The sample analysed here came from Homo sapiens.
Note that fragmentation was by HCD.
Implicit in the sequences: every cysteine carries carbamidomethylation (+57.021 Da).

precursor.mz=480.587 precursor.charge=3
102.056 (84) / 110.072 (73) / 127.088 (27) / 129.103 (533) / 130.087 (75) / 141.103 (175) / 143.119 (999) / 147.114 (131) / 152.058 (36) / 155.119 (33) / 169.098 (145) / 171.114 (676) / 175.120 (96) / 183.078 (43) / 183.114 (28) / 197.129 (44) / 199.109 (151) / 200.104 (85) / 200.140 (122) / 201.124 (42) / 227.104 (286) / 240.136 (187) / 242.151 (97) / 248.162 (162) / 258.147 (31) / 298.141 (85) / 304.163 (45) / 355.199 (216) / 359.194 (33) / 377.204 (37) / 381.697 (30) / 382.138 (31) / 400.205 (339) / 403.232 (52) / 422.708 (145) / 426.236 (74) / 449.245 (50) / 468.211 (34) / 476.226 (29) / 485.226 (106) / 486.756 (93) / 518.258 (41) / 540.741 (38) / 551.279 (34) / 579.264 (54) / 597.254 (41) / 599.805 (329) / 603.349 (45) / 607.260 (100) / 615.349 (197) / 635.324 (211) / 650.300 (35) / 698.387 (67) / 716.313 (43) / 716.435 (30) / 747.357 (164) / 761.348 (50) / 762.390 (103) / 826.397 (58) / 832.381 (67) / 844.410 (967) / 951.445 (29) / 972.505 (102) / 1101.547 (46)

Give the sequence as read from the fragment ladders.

The precursor is at m/z 480.587, its charge is 3+, and its neutral mass is 1438.739 Da.

y series read C-terminus first; origin at water plus a proton (19.018):
y1 147.114: +128.096 = K
y2 248.162: +101.048 = T
y3 377.204: +129.042 = E
y5 579.264: +202.060 = a mass that would fit A + M, or D + S
y6 650.300: +71.036 = A
y7 747.357: +97.057 = P
y8 844.410: +97.053 = P
y9 972.505: +128.095 = K
y10 1101.547: +129.042 = E
The last y ion falls 338.20 short of MH+, which corresponds to a gap that this step does not resolve

Series: b; read from: N-terminus; start: a proton (1.007):
b2 171.114: +170.107 = a mass that would fit A + V, or G + L/I
b3 242.151: +71.037 = A

From b 242.151, y 1101.547 and the neutral mass: 97.06 = P

Partial sequence: [170.107]APEKPPA[202.060]ETK.

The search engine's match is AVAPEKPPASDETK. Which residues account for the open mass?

The gap of 170.107 is AV, calculated 170.106.
The gap of 202.060 is SD, calculated 202.059.
The peptide's calculated mass is 1438.730 Da.

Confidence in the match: 99%
Fragment ions:
mz,ion
143.119,a2
844.410,y8
171.114,b2
129.103,y1-H2O
400.205,y11+++
599.805,y11++
227.104,int PE
355.199,int PEK
635.324,y12++
240.136,int EK-H2O
141.103,int AP-CO
747.357,y7
248.162,y2
199.109,int PE-CO
169.098,int AP
422.708,y8++
147.114,y1
972.505,y9
242.151,b3
486.756,y9++
298.141,int APE
102.056,immonium E
130.087,y1-NH3
426.236,int APEK
826.397,y8-H2O
579.264,y5
1101.547,y10
597.254,int PPASDE
377.204,y3
650.300,y6
551.279,y10++
468.211,int PPASD
359.194,y3-H2O
258.147,int EK